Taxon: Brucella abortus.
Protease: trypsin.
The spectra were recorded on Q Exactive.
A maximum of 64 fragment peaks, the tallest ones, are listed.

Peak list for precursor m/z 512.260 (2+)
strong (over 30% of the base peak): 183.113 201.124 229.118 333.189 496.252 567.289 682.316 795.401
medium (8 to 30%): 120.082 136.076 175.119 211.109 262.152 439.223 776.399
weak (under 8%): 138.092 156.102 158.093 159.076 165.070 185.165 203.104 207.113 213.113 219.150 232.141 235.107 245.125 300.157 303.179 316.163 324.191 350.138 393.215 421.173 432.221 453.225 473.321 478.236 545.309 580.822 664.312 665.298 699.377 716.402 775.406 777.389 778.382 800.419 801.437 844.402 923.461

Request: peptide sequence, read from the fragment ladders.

The precursor sits at m/z 512.260 with charge 2+, so the neutral mass is 1022.505 Da.

Beginning at water plus a proton (19.018), read the y ions from the C-terminus:
y1 175.119: +156.101 = R
y2 262.152: +87.033 = S
y3 333.189: +71.037 = A
y4 496.252: +163.063 = Y
y5 567.289: +71.037 = A
y6 682.316: +115.027 = D
y7 795.401: +113.085 = L/I
Whole peptide (MH+) minus the last y ion: 228.11 = tentatively D + L/I, or E + V, or M + P, order unknown

That gives [228.11]LDAYASR; these steps do not settle the rest. Mass does not tell L from I, so L stands for either.

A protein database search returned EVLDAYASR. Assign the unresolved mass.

EV weighs 228.111, for the gap of 228.11.
Calculated mass 1022.503 Da; observed 1022.505 Da.

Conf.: confident, 99%
Fragment ions:
  136.076 imm(Y)
  158.093 y1-NH3
  159.076 int. AS
  175.119 y1
  201.124 a2
  207.113 int. AY-CO
  211.109 b2-H2O
  229.118 b2
  235.107 int. AY
  245.125 y2-NH3
  262.152 y2
  300.157 int. LDA
  316.163 y3-NH3
  324.191 b3-H2O
  333.189 y3
  350.138 int. DAY
  421.173 int. DAYA
  439.223 b4-H2O
  478.236 y4-H2O
  496.252 y4
  567.289 y5
  664.312 y6-H2O
  682.316 y6
  777.389 y7-H2O
  778.382 y7-NH3
  795.401 y7